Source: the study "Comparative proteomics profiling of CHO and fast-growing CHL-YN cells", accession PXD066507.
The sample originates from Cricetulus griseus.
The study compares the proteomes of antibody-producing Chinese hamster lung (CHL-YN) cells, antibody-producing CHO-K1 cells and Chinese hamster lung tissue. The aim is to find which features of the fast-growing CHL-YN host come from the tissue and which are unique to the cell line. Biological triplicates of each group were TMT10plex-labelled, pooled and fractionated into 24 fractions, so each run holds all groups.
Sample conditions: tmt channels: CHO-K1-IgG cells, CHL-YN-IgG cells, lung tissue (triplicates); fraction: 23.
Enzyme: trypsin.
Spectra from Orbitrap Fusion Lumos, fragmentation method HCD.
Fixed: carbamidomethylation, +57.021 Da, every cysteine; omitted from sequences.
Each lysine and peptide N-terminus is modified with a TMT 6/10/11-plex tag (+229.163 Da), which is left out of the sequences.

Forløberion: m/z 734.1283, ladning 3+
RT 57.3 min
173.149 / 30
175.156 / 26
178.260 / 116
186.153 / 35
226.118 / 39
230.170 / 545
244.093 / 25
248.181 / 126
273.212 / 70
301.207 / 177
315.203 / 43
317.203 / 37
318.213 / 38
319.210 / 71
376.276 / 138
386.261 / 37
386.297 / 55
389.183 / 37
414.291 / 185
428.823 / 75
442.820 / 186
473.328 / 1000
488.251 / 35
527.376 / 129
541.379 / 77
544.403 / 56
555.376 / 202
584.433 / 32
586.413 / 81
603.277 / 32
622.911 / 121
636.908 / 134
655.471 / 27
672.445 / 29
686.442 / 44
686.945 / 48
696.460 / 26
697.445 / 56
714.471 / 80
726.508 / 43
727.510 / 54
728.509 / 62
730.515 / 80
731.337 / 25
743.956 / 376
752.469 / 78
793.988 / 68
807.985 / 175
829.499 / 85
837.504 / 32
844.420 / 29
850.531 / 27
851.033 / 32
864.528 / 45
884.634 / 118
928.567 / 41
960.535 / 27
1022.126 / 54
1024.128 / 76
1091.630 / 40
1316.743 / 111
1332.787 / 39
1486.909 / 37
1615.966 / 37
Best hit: AIIKPQYVDQIPK (firm)
Mods: only the fixed ones; Theoretical neutral mass: 2199.3600 Da; Mass error: +1.4 ppm; Neutral mass: 2199.363 Da; Order not shown by the fragments: P5-Q6
Peaks accounted for:
- 473.328: y(2)
- 230.170: intact tag
- 743.956: b(9)(2+)
- 555.376: b(6)(2+)
- 442.820: b(4)(2+)
- 414.291: b(2)
- 301.207: b(1)
- 807.985: b(10)(2+)
- 376.276: y(1)
- 636.908: b(7)(2+)
- 527.376: b(3)
- 884.634: b(4)
- 1316.743: y(9)
- 829.499: y(5)
- 586.413: y(3)
- 714.471: y(4)
- 273.212: a(1)
- 697.445: y(4)-NH3
- 386.297: a(2)
- 686.945: b(8)(2+) 13C
- 864.528: b(11)(2+)
- 686.442: b(8)(2+)
- 928.567: y(6)
- 1091.630: y(7)
- 226.118: internal PQ
- 1486.909: b(9)
- 389.183: internal PQY
- 488.251: internal PQYV
- 837.504: y(10)(2+)
- 584.433: internal IIK
- 603.277: internal PQYVD
- 696.460: y(4)-H2O
- 731.337: internal PQYVDQ
- 244.093: internal DQ